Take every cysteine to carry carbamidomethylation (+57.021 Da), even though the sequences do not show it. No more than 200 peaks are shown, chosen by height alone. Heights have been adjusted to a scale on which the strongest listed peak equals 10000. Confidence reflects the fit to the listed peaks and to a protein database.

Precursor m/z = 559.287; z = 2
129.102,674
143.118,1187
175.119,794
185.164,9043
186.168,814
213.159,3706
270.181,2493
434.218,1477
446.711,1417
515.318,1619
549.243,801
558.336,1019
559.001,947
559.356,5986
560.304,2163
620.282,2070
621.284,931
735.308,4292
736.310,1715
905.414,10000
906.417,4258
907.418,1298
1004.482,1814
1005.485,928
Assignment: IVGIDADVCR, confident, 99%
Mods: only the fixed ones
Bond coverage: 8 of 9
Observed mass: 1116.559 Da
Marked peaks:
| m/z | ion |
|---|---|
| 905.414 | y8 |
| 185.164 | a2 |
| 735.308 | y6 |
| 906.417 | y8 13C |
| 213.159 | b2 |
| 270.181 | b3 |
| 620.282 | y5 |
| 1004.482 | y9 |
| 736.310 | y6 13C |
| 434.218 | y3 |
| 907.418 | y8 13C2 |
| 621.284 | y5 13C |
| 1005.485 | y9 13C |
| 186.168 | a2 13C |
| 549.243 | y4 |
| 175.119 | y1 |

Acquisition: Metaproteomic analysis of biological traces recovered from historical garments to identify proteins from humans, microbes and other organisms. Thirteen textile samples were analysed. Experimental condition: material: biological traces on historical clothing; extract: SDS-PAGE single band, trypsin digest. Proteins were proteolysed with trypsin. Acquired on Orbitrap Astral.